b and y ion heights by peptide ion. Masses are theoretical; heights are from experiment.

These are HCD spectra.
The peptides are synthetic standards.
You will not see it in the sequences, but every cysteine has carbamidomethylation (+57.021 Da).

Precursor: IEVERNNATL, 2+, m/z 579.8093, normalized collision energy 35
132.102|220 y1, 233.150|308 y2,
243.134|877 b2, 428.220|144 b7++,
514.262|173 b9++, 523.267|177 y9++,
688.374|83 y6, 741.389|157 b6,
817.416|229 y7, 855.432|307 b7,
916.485|999 y8, 926.469|332 b8,
1027.517|213 b9, 1045.527|361 y9

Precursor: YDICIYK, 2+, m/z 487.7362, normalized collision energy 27
147.113|119 y1, 279.098|458 b2,
310.176|267 y2, 348.691|59 y5++,
392.182|42 b3, 406.205|1 y6++,
423.260|124 y3, 552.212|55 b4,
583.291|453 y4, 665.296|31 b5,
696.375|922 y5, 811.402|999 y6,
828.360|5 b6

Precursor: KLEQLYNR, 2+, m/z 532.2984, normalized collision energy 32
175.119|113 y1, 242.186|108 b2,
289.162|66 y2, 371.229|53 b3,
452.225|192 y3, 468.251|5 y7++,
499.287|12 b4, 565.309|223 y4,
612.372|28 b5, 693.368|366 y5,
775.435|16 b6, 822.410|999 y6,
889.478|10 b7, 935.495|698 y7

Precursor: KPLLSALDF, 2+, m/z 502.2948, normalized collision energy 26
166.086|760 y1, 226.155|30 b2,
281.113|671 y2, 305.700|6 b6++,
339.239|54 b3, 362.242|20 b7++,
394.197|33 y3, 419.755|148 b8++,
452.323|145 b4, 465.234|12 y4,
539.355|58 b5, 552.266|27 y5,
610.392|349 b6, 665.350|12 y6,
723.476|779 b7, 778.435|3 y7,
838.503|999 b8, 875.487|5 y8

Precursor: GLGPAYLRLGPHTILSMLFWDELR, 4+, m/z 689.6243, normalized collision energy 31
171.113|90 b2, 175.119|89 y1,
228.134|35 b3, 288.203|185 y2,
359.680|89 y5++, 396.224|15 b5,
417.246|248 y3, 433.214|142 y6++,
489.756|18 y7++, 532.273|727 y4,
559.287|12 b6, 593.331|12 b17+++,
616.849|50 b12++, 667.372|192 b13++,
672.372|13 b7, 718.352|999 y5,
723.914|163 b14++, 742.075|11 b20+++,
780.456|236 b15++, 823.972|410 b16++,
828.473|29 b8, 862.461|52 y22+++,
865.420|543 y6, 889.493|272 b17++,
946.035|234 b18++, 978.504|90 y7,
998.578|19 b10, 1019.569|72 b19++,
1196.577|27 y9, 1309.661|20 y10

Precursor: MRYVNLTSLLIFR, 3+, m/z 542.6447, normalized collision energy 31
175.119|149 y1, 288.149|38 b2,
322.187|227 y2, 332.665|100 b5++,
389.207|72 b6++, 435.271|666 y3,
439.731|132 b7++, 483.247|49 b8++,
548.355|928 y4, 550.281|80 b4,
661.440|357 y5, 664.324|615 b5,
748.472|999 y6, 777.408|359 b6,
849.519|277 y7, 878.455|73 b7,
965.487|170 b8, 1078.571|84 b9

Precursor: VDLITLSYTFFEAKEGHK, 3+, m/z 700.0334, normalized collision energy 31
147.113|173 y1, 215.103|603 b2,
328.187|843 b3, 341.193|70 y3,
441.271|41 b4, 470.236|104 y4,
542.318|51 b5, 546.777|40 y9++,
597.301|147 y10++, 598.331|131 y5,
669.368|183 y6, 678.833|185 y11++,
722.349|547 y12++, 778.891|362 y13++,
798.410|284 y7, 829.415|999 y14++,
885.957|373 y15++, 942.499|160 y16++,
945.479|329 y8, 1000.012|61 y17++,
1092.547|235 y9, 1193.595|234 y10,
1356.658|60 y11, 1443.690|99 y12

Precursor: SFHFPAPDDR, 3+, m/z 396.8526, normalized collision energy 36
175.119|631 y1, 251.616|150 y4++,
287.135|51 y5++, 290.146|999 y2,
372.167|800 b3, 405.173|336 y3,
502.226|477 y4, 519.235|224 b4,
573.263|36 y5

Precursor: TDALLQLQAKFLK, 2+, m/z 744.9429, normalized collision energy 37
147.113|102 y1, 217.082|687 b2,
260.197|81 y2, 288.119|999 b3,
401.203|188 b4, 407.265|120 y3,
514.287|51 b5, 535.360|121 y4,
544.845|5 y9++, 601.387|7 y10++,
606.397|126 y5, 636.906|6 y11++,
642.346|30 b6, 734.456|95 y6,
755.430|20 b7, 847.540|178 y7,
975.599|129 y8, 1088.683|157 y9,
1201.767|24 y10, 1229.689|11 b11,
1272.804|7 y11

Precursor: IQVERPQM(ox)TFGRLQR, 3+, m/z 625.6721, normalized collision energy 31
175.119|752 y1, 242.150|999 b2,
341.218|88 b3, 388.730|227 y6++,
416.262|75 y3, 439.254|96 y7++,
470.261|94 b4, 703.378|94 y11++,
730.377|99 b12++, 767.899|97 y12++,
786.919|72 b13++, 817.433|230 y13++,
850.949|292 b14++, 881.462|123 y14++

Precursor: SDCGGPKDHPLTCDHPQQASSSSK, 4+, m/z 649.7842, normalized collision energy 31
147.113|125 y1, 161.092|53 y3++,
203.066|147 b2, 234.145|76 y2,
321.177|57 y3, 363.097|78 b3,
460.228|999 y9++, 477.690|148 b9++,
495.241|65 y5, 528.757|47 y10++,
548.255|808 y15+++, 566.278|75 y6,
582.759|76 b11++, 586.271|57 y11++,
633.283|49 b12++, 634.933|85 b17+++,
677.620|56 b18+++, 694.337|158 y7,
701.299|57 b19+++, 707.332|119 y19+++,
716.810|414 y13++, 726.340|112 y20+++,
730.309|57 b20+++, 745.347|484 y21+++,
770.811|121 b14++, 773.352|225 y14++,
798.690|411 y22+++, 817.315|99 b8,
817.341|99 b23+++, 821.878|449 y15++,
839.341|273 b15++, 919.448|224 y9,
954.373|390 b9

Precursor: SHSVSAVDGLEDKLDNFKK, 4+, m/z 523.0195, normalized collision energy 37
147.113|338 y1, 225.098|596 b2,
249.619|15 b5++, 268.663|14 y4++,
275.208|213 y2, 285.138|18 b6++,
312.130|240 b3, 326.177|13 y5++,
334.672|16 b7++, 411.199|181 b4,
417.231|14 y10+++, 422.276|90 y3,
446.766|93 y7++, 498.231|227 b5,
504.280|170 y8++, 536.319|224 y4,
560.293|253 y15+++, 568.801|250 y9++,
569.268|999 b6, 622.327|14 y17+++,
625.343|132 y10++, 648.322|12 b18+++,
651.346|242 y5, 653.854|454 y11++,
668.336|96 b7, 711.367|551 y12++,
760.901|54 y13++, 764.430|293 y6,
777.376|11 b15++, 783.363|34 b8,
796.420|13 y14++, 839.936|14 y15++,
840.385|68 b9, 892.525|149 y7,
1007.552|202 y8, 1136.595|136 y9